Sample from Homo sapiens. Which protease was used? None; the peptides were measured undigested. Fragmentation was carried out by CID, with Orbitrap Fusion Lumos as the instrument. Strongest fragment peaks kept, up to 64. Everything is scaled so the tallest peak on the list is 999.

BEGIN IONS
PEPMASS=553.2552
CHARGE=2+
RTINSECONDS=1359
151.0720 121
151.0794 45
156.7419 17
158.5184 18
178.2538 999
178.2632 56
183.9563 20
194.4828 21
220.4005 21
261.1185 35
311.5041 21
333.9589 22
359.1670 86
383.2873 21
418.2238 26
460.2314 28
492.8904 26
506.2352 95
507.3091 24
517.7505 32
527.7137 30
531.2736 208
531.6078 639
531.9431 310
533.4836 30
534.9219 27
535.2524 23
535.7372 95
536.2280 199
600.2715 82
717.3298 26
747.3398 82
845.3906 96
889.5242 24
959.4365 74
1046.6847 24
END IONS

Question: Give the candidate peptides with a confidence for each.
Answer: DSRFPNQNQ 0.99

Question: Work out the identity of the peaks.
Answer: 261.1185 y2; 359.1670 b3; 506.2352 b4; 600.2715 y5; 717.3298 b6; 747.3398 y6; 845.3906 b7; 959.4365 b8

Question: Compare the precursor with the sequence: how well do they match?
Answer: The theoretical m/z is 553.2547, which gives an error of +0.9 ppm.

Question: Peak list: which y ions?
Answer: y2, y5 and y6.

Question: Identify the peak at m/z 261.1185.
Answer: The peak at m/z 261.1185 is y2: the last 2 residues (NQ), charge 1+.